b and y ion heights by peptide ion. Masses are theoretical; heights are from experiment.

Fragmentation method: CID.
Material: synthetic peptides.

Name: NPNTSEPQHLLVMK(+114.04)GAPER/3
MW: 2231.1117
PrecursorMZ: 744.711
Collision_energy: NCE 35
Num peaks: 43
304.162 46 y2
326.146 46 b3
386.209 93 y6++
401.214 639 y3
427.194 105 b4
451.729 244 y7++
472.251 221 y4
501.263 151 y8++
503.223 163 b9++
514.226 58 b5
529.273 906 y5
557.805 70 y9++
559.765 232 b10++
614.348 105 y10++
616.307 337 b11++
643.268 209 b6
665.841 290 b12++
682.877 209 y11++
731.361 105 b13++
746.906 12 y12++
771.411 372 y6
795.433 999 y13++
852.430 407 b14++
859.954 139 y14++
868.380 12 b8
880.941 116 b15++
902.451 441 y7
903.470 813 y15++
916.460 604 b16++
953.994 755 y16++
964.986 46 b17++
1001.520 418 y8
1005.438 35 b9
1011.015 302 y17++
1029.507 151 b18++
1059.542 46 y18++
1114.604 302 y9
1118.522 46 b10
1227.688 70 y10
1231.607 105 b11
1330.675 93 b12
1364.747 12 y11
1461.715 58 b13

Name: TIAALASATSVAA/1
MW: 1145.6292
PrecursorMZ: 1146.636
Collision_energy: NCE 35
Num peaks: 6
699.404 129 b8
800.451 258 b9
887.483 64 b10
932.505 193 y11
986.552 483 b11
1057.589 999 b12

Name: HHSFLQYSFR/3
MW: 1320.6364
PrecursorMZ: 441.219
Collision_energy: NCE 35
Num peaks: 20
175.119 30 y1
255.116 30 b4++
275.125 30 b2
286.645 120 y4++
311.658 190 b5++
322.187 60 y2
350.674 110 y5++
362.157 60 b3
375.688 999 b6++
407.216 80 y6++
409.219 250 y3
457.219 160 b7++
500.735 60 b8++
509.226 200 b4
524.267 30 y8++
572.283 649 y4
574.270 20 b9++
622.310 180 b5
700.341 180 y5
750.368 120 b6

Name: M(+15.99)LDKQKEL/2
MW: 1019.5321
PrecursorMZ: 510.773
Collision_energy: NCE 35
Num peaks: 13
261.145 246 y2
316.657 275 b5++
376.154 87 b3
380.714 58 y6++
389.239 101 y3
437.256 58 y7++
445.226 999 b7++
504.249 29 b4
517.298 29 y4
632.307 72 b5
645.393 116 y5
760.420 376 y6
873.504 14 y7

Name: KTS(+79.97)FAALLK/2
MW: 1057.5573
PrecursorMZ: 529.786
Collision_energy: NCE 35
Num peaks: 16
230.150 200 b2
260.197 250 y2
373.281 180 y3
397.148 80 b3
415.215 10 y7++
444.318 180 y4
456.733 80 b8++
465.738 40 y8++
515.355 250 y5
615.254 50 b5
662.424 999 y6
686.291 150 b6
799.375 410 b7
829.422 390 y7
912.459 509 b8
930.470 430 y8

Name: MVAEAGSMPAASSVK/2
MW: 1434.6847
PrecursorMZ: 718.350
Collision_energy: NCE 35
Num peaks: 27
231.116 40 b2
302.153 80 b3
333.213 40 y3
420.245 100 y4
431.196 150 b4
491.282 40 y5
502.233 230 b5
503.255 50 y11++
559.254 110 b6
562.320 20 y6
567.777 20 y12++
603.295 190 y13++
646.286 120 b7
652.829 20 y14++
659.372 999 y7
777.327 380 b8
790.413 310 y8
877.445 290 y9
934.466 989 y10
945.417 30 b10
1005.503 539 y11
1016.454 70 b11
1103.486 40 b12
1134.546 130 y12
1190.518 10 b13
1205.583 200 y13
1289.586 20 b14

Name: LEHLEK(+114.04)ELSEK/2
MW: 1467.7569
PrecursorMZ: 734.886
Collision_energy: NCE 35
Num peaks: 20
276.155 10 y2
363.187 90 y3
380.193 130 b3
476.271 80 y4
493.277 60 b4
545.293 20 y8++
605.314 90 y5
613.822 999 y9++
622.320 90 b5
661.833 20 b10++
678.344 200 y10++
847.452 140 y6
864.457 60 b6
976.495 230 y7
993.500 60 b7
1089.579 180 y8
1106.584 100 b8
1193.616 30 b9
1226.638 30 y9
1322.659 40 b10

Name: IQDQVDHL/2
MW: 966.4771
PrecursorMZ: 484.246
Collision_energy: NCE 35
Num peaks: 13
242.150 340 b2
269.161 50 y2
357.177 80 b3
363.674 10 y6++
384.188 120 y3
418.698 250 b7++
427.704 250 y7++
584.304 40 b5
611.315 90 y5
699.331 20 b6
726.342 999 y6
836.390 30 b7
854.400 70 y7

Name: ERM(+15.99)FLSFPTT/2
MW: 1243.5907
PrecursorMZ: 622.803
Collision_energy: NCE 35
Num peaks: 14
318.166 509 y3
433.186 20 b3
464.223 10 b7++
465.234 230 y4
512.750 90 b8++
552.266 120 y5
563.273 300 b9++
580.255 20 b4
665.350 20 y6
693.339 260 b5
780.371 220 b6
927.439 999 b7
959.454 10 y8
1125.540 10 b9

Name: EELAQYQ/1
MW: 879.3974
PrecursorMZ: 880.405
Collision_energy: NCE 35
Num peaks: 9
259.092 10 b2
310.140 100 y2
372.177 70 b3
438.198 230 y3
443.214 60 b4
509.235 150 y4
571.272 400 b5
622.320 240 y5
734.336 999 b6